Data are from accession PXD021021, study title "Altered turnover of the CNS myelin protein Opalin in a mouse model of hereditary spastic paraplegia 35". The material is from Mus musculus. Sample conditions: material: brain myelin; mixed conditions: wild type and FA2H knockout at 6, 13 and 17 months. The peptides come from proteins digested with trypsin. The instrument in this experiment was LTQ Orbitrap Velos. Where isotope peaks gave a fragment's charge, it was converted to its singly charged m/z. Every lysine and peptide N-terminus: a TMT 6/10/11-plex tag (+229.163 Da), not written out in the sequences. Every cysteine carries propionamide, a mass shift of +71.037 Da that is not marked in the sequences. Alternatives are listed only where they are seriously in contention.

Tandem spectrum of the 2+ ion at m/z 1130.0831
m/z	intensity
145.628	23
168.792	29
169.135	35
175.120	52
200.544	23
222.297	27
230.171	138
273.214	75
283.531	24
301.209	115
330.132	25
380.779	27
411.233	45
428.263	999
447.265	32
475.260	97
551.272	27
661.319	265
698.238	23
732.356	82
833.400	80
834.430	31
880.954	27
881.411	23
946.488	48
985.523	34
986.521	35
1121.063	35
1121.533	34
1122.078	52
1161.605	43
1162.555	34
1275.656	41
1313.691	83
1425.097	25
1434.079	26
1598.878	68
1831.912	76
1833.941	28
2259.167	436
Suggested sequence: ACADATLSQITNNIDPVGR, 99%
Elemental formula: C91[13C]4H160N27[15N]O33S; Error: -0.5 ppm; Matched intensity: 79%; Bonds covered: 9 of 18; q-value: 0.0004; Organism: Mus musculus; Measured neutral mass: 2258.152 Da
Interpreted peaks:
175.120 y1
230.171 tag ion
273.214 a1
301.209 b1
411.233 y4-NH3
428.263 y4
447.265 a2
475.260 b2
661.319 b4
732.356 b5
833.400 b6
946.488 b7
985.523 y9
986.521 y9 iso1
1313.691 y12
1831.912 b15
2259.167 p